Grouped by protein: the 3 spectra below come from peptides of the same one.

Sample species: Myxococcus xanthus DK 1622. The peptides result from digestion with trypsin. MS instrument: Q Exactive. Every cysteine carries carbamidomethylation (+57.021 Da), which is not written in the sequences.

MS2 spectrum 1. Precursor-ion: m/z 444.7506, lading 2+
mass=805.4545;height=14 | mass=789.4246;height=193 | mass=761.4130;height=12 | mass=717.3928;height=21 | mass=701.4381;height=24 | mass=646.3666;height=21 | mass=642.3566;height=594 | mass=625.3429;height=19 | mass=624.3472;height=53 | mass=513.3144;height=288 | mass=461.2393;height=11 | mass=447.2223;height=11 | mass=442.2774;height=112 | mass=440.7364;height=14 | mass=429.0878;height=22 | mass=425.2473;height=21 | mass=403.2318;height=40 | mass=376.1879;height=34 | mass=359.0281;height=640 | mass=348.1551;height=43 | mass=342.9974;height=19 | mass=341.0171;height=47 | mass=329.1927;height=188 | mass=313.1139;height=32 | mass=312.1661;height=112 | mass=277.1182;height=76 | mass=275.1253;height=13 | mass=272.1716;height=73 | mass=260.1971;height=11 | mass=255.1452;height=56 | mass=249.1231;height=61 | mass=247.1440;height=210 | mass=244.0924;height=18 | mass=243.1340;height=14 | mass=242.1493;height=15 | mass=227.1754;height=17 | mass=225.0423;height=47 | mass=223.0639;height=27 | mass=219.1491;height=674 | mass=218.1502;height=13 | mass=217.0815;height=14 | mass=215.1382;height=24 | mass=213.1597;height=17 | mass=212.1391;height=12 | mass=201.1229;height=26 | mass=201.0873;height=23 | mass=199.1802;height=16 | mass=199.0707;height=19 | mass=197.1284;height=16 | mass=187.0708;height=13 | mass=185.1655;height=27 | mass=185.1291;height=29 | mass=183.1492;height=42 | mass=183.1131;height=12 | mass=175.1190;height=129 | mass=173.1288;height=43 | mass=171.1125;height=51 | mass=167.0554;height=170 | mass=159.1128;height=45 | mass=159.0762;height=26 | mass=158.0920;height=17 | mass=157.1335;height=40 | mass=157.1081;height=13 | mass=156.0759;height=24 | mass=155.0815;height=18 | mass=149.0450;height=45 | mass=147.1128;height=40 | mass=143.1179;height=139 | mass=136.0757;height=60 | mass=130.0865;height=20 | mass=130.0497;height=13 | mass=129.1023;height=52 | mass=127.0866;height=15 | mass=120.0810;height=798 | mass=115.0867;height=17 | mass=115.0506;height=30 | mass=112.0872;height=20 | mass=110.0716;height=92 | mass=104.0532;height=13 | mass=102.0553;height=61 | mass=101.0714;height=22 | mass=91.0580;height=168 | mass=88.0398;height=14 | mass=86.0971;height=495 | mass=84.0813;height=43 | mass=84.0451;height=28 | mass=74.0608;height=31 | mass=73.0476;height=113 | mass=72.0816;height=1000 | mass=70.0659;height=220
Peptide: VFEALGPR
Assignment confidence: 0.99
Alternative assignments: -
Peak assignments:
mz,ion
70.0659,immonium P
72.0816,immonium V
84.0451,immonium E-H2O
86.0971,immonium L/I
102.0553,immonium E
112.0872,immonium R-NH3
120.0810,immonium F
127.0866,int GP-CO
143.1179,int LG-CO
155.0815,int GP
157.1081,y1-H2O
157.1335,int AL-CO
158.0920,y1-NH3
171.1125,int LG
175.1190,y1
185.1291,int AL
201.0873,int EA
219.1491,a2
242.1493,int ALG
247.1440,b2
249.1231,int FE-CO
255.1452,y2-NH3
272.1716,y2
277.1182,int FE
312.1661,y3-NH3
329.1927,y3
348.1551,int FEA
376.1879,b3
425.2473,y4-NH3
442.2774,y4
447.2223,b4
461.2393,int FEAL
513.3144,y5
624.3472,y6-H2O
642.3566,y6
789.4246,y7

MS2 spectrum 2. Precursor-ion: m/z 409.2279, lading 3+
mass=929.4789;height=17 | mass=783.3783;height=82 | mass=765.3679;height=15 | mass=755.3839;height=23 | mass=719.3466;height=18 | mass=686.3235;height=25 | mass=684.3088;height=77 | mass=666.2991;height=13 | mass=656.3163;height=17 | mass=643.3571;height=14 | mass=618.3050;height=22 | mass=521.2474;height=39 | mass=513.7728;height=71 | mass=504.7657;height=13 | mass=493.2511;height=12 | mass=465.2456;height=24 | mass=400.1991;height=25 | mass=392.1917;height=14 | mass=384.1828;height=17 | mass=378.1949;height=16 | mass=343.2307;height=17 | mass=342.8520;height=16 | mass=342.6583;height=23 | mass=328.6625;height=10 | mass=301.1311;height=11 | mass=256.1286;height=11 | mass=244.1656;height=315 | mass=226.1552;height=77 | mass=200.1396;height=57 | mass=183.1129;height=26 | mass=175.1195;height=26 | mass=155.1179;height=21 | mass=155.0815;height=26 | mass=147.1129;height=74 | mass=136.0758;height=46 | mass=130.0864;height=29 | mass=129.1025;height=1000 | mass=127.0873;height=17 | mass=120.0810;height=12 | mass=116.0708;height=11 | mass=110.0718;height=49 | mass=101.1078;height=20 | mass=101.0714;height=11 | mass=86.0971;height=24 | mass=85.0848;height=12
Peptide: AKPGTQHYVPK
Assignment confidence: 0.99
Alternative assignments: -
Peak assignments:
mz,ion
101.0714,immonium Q
101.1078,immonium K
110.0718,immonium H
129.1025,y1-H2O
130.0864,y1-NH3
136.0758,immonium Y
147.1129,y1
183.1129,b2-NH3
200.1396,b2
226.1552,y2-H2O
244.1656,y2
256.1286,int PGT
342.8520,y9³⁺
343.2307,y3
400.1991,int HYV
465.2456,y8²⁺
504.7657,y9-H2O²⁺
513.7728,y9²⁺
521.2474,int PGTQH
643.3571,y5
684.3088,int PGTQHY
929.4789,y8

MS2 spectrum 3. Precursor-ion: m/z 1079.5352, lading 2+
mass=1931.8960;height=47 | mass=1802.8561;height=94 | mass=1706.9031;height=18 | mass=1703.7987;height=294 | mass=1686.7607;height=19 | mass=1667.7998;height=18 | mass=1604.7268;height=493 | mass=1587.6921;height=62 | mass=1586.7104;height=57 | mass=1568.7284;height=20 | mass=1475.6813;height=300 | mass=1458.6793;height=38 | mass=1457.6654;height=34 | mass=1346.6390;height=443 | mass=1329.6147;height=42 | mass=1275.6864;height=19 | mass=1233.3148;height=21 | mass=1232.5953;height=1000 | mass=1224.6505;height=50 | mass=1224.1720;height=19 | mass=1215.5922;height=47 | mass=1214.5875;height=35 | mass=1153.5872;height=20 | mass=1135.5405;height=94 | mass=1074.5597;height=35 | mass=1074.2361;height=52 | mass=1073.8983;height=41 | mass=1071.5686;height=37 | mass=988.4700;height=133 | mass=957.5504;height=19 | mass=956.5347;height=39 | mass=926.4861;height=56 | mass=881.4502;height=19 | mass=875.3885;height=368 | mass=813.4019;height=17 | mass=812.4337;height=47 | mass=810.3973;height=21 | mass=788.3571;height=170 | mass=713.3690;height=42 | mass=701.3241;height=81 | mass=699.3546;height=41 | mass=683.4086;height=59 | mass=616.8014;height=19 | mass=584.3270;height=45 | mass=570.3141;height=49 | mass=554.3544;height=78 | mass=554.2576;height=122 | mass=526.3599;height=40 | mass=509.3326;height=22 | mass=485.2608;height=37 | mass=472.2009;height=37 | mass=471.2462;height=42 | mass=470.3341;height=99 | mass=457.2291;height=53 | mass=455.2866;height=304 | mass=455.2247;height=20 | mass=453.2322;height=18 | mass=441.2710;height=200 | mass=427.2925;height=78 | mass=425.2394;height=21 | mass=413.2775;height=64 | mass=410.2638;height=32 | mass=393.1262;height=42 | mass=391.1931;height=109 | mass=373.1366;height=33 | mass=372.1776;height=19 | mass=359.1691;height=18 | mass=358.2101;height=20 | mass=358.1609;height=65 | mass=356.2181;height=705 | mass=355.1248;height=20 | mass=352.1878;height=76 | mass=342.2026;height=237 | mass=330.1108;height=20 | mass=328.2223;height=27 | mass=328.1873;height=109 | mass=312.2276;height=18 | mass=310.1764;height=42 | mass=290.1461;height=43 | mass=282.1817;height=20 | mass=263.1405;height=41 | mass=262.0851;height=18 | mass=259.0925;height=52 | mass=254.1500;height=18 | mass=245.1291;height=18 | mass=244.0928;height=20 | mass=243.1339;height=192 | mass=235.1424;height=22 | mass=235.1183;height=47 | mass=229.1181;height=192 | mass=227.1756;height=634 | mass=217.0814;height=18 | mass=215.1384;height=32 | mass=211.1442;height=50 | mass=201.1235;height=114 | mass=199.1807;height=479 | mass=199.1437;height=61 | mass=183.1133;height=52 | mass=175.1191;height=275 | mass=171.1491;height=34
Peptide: ILEVVEENPFLSSFYTDR
Assignment confidence: 0.99
Alternative assignments: -
Peak assignments:
mz,ion
171.1491,int VV-CO
175.1191,y1
183.1133,int LS-H2O
199.1437,int VV
199.1807,a2
201.1235,int LS
215.1384,int LE-CO
217.0814,int TD
227.1756,b2
229.1181,int EV
243.1339,int LE
244.0928,int EN
245.1291,int PF
259.0925,int EE
290.1461,y2
310.1764,int EVV-H2O
328.1873,int EVV
328.2223,a3
342.2026,int LEV
355.1248,int EEN-H2O
356.2181,b3
358.1609,int VEE
358.2101,int PFL
359.1691,int NPF
373.1366,int EEN
391.1931,y3
427.2925,a4
441.2710,int LEVV
455.2866,b4
457.2291,int EVVE
472.2009,int VEEN
526.3599,a5
554.2576,y4
554.3544,b5
616.8014,y10²⁺
701.3241,y5
788.3571,y6
812.4337,b7
875.3885,y7
926.4861,b8
988.4700,y8
1135.5405,y9
1153.5872,b10-NH3
1214.5875,y10-H2O
1215.5922,y10-H2O iso1
1232.5953,y10
1329.6147,y11-NH3
1346.6390,y11
1457.6654,y12-H2O
1458.6793,y12-H2O iso1
1475.6813,y12
1586.7104,y13-H2O
1587.6921,y13-NH3
1604.7268,y13
1686.7607,y14-NH3
1703.7987,y14
1802.8561,y15
1931.8960,y16

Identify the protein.
Deoxynucleoside kinase family protein (MXAN_2054, Q1DAP0).

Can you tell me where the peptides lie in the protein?
ILEVVEENPFLSSFYTDR (32-49), VFEALGPR (109-116), AKPGTQHYVPK (199-209).

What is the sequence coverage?
Sequence coverage: 37/214 residues, 17%.